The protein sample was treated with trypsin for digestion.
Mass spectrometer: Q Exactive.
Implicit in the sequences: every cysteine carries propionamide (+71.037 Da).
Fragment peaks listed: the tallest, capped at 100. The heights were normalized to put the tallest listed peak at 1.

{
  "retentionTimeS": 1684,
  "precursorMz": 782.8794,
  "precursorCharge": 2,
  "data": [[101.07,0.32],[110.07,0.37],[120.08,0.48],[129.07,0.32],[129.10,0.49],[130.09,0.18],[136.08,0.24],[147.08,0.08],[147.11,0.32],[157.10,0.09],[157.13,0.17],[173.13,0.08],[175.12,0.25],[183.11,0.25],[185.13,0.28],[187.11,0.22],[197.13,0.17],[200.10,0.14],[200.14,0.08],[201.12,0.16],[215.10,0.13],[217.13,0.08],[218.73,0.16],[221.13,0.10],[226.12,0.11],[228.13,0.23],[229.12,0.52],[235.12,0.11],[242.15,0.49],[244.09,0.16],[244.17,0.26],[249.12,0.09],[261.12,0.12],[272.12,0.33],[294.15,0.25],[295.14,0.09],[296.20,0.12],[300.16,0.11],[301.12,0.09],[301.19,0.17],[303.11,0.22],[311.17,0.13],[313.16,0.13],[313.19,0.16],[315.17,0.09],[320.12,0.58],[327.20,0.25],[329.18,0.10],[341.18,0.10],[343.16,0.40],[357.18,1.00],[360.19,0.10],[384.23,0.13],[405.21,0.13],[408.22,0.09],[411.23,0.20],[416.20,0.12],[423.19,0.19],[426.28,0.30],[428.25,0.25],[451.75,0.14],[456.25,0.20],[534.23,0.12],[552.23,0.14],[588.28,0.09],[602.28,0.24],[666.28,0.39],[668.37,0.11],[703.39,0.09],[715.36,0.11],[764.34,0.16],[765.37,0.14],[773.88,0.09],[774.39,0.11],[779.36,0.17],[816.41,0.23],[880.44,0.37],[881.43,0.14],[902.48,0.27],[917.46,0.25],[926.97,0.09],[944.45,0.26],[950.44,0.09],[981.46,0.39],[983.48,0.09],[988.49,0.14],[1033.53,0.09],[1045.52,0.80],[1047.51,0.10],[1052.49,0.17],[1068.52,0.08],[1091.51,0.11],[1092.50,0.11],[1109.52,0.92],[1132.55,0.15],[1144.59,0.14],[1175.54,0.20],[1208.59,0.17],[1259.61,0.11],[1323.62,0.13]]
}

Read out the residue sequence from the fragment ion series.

The neutral mass calculated from the precursor m/z 782.8794 and charge 2+ is 1563.744 Da.

The y ladder begins at 19.018 (water plus a proton) and is read from the C-terminus:
y1 147.11: +128.09 = K
y2 294.15: +147.04 = M(+15.99)
y3 423.19: +129.04 = E
y4 552.23: +129.04 = E
y5 666.28: +114.05 = N
y6 779.36: +113.08 = L/I
y8 981.46: +202.10 = possibly T + T
y9 1052.49: +71.03 = A
y10 1109.52: +57.03 = G
y11 1208.59: +99.07 = V
y12 1323.62: +115.03 = D
From: last y ion; to: whole peptide (MH+); difference: 241.13 = possibly L/I + Q

Start at 1.007 (a proton) and follow the b series from the N-terminus:
b(n) 129.07: +128.06 = possibly Q, or A + G
b(n) 242.15: +113.08 = L/I
b(n) 357.18: +115.03 = D
b(n) 456.25: +99.07 = V

That gives (128.06 Da)LDVGA(202.10 Da)LNEEM(ox)K; these steps do not settle the rest. I and L are not distinguished.

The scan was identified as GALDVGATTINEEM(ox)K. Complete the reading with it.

128.06 = GA (calculated 128.059)
202.10 = TT (calculated 202.095)
Peptide mass: 1563.745 Da (calculated).

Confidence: firm
Peak annotations: b4 (357.18); y10 (1109.52); y10-64 (1045.52); y1-18 (129.10); b3 (242.15); int(DVGA) (343.16); y8 (981.46); y5 (666.28); int(DVG) (272.12); b2 (129.07); a2 (101.07); y1 (147.11); a5 (428.25); y8-64 (917.46); y2 (294.15); y5-64 (602.28); int(VGA) (228.13); y7-64 (816.41); b5 (456.25); y3 (423.19); y1-17 (130.09); y9 (1052.49); y6 (779.36); y11 (1208.59); y11-64 (1144.59); y4 (552.23); y12 (1323.62); int(ALD) (300.16); y12-64 (1259.61); y6-64 (715.36); y10-18 (1091.51); y10-17 (1092.50); a4 (329.18); p-18^2+ (773.88)